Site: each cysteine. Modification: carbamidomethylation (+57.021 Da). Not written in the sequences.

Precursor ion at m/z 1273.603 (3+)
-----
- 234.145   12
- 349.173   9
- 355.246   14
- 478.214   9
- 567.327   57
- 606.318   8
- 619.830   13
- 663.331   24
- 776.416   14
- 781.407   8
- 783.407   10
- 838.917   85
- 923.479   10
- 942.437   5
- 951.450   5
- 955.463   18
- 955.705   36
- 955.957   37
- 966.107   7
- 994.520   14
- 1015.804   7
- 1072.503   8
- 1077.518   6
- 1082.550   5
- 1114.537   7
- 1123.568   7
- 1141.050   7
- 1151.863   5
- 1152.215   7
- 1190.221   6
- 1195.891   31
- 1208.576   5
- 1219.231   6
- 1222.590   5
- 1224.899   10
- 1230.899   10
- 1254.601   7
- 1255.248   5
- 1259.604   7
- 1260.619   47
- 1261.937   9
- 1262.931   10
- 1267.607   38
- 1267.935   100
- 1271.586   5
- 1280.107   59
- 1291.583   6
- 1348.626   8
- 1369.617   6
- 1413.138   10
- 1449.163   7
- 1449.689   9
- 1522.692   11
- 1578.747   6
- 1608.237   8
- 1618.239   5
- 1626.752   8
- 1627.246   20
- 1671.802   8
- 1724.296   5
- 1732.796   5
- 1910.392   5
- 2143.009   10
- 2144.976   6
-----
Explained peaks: {"234.15": "y_2", "349.17": "y_3", "355.25": "b_3", "478.21": "y_4", "567.33": "b_5", "606.32": "y_5", "619.83": "b_11^2+", "663.33": "y_6", "776.42": "y_7", "781.41": "b_14^2+", "783.41": "b_7", "838.92": "b_15^2+", "923.48": "y_8", "942.44": "y_16-NH3^2+", "951.45": "b_17-NH3^2+", "994.52": "y_9", "1082.55": "b_10", "1123.57": "y_10", "1141.05": "b_20^2+", "1222.59": "b_21^2+", "1260.62": "y_11", "1267.61": "p-H2O^3+", "1267.94": "p-NH3^3+", "1271.59": "b_22-NH3^2+", "1280.11": "b_22^2+", "1348.63": "b_23^2+", "1413.14": "b_24^2+", "1578.75": "b_27^2+", "1618.24": "y_28-NH3^2+", "1626.75": "y_28^2+", "1627.25": "y_28^2+ M+1", "1724.30": "y_30-NH3^2+", "1732.80": "y_30^2+", "2143.01": "y_18"}
Interpretation: VVRPDSELGERPPEDNQSFQYDHEAFLGKEDSK
Confidence: 99%
Next best: none
PTMs: none
Intensity explained: 68%
Protein: Reticulocalbin-1 (RCN1, Q15293)
Position in protein: 38-70
Species: Homo sapiens
Neutral mass: 3817.787 Da
Residues the ladder does not order: V1-R3, P4-D5, S6-E7, L8-E10, P12-E14, N16-Q20, S32-K33

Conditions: Species: Homo sapiens. The proteins were cleaved with trypsin. Peptides were fragmented with HCD.